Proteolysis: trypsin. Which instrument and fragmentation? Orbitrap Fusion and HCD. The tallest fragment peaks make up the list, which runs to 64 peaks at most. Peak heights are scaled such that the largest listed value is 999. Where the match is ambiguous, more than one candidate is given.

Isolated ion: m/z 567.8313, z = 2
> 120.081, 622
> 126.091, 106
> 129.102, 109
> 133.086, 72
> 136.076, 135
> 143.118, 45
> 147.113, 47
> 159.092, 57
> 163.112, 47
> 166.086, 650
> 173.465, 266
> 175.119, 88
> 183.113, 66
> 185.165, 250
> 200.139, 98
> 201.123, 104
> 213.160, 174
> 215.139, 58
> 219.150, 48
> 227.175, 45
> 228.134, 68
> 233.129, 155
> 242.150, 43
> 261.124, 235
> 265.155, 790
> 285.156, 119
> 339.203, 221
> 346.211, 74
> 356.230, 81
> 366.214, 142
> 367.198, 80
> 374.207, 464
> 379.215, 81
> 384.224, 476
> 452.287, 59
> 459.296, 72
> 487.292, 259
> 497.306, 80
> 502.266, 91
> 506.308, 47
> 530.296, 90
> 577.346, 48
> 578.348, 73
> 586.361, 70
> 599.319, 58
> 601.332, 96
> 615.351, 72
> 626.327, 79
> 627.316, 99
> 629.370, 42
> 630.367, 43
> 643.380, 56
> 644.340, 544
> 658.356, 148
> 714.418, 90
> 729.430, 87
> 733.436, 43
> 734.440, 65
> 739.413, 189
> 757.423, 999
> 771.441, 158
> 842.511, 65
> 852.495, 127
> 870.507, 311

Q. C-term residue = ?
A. Phenylalanine (F)

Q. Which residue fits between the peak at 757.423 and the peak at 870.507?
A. The spacing comes out at 113.084. That corresponds to leucine or isoleucine (L/I), residue mass 113.084.

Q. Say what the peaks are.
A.
ion	m/z
F immonium	120.081
Y immonium	136.076
y1	166.086
internal IV-CO	185.165
a2	200.139
internal IV	213.160
internal II	227.175
b2	228.134
internal PY-CO	233.129
internal PY	261.124
y2	265.155
b3	285.156
a4	356.230
b4-H2O	366.214
b4-NH3	367.198
internal PYI	374.207
b4	384.224
internal PYII	487.292
internal PYIIV	586.361
b6-H2O	626.327
b6-NH3	627.316
b6	644.340
a7	729.430
b7-H2O	739.413
b7	757.423
a8	842.511
b8-H2O	852.495
b8	870.507

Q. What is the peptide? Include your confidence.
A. QVGVPYIIVF, probability 0.99